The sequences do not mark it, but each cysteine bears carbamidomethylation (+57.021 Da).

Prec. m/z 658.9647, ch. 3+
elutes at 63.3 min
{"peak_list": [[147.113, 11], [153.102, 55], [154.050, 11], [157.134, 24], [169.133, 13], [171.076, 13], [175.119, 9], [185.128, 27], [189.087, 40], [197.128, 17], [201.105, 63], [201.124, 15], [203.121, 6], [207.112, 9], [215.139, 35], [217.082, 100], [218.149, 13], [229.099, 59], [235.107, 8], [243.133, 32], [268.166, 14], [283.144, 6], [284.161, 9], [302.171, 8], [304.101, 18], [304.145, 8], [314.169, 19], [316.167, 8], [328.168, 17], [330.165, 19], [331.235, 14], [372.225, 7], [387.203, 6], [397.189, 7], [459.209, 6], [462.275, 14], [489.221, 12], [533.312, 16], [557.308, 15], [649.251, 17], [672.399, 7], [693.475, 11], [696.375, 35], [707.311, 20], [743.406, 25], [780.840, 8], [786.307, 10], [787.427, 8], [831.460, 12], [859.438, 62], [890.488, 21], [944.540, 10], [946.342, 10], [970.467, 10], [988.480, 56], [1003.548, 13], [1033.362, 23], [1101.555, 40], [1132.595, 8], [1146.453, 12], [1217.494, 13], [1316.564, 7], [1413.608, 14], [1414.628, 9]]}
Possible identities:
1. PMVSFPVALSCHCGPCR 99%
Elemental formula: C83H131N25O23S4
Share of listed intensity explained: 25%
Bonds covered: 13 of 16
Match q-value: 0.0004
Measured neutral mass: 1973.872 Da
Specificity: one end was not made by the enzyme
Ions assigned: y1+ 175.119 | a2+ 201.105 | b2+ 229.099 | internal PVA 268.166 | b3+ 328.168 | b4-H2O+ 397.189 | y4+ 489.221 | y5+ 649.251 | y12++ 707.311 | y13++ 780.840 | y6+ 786.307 | y7+ 946.342 | y8+ 1033.362 | y9+ 1146.453 | y10+ 1217.494 | y11+ 1316.564 | y12+ 1413.608

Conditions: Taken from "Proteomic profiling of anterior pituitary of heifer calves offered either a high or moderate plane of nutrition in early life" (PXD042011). Material from Bos taurus was analysed. Sample details: material: anterior pituitary; time: 21 weeks of age. Peptides were produced with trypsin as the protease. Mass spectrometer: Q Exactive HF. Fragmentation method: HCD.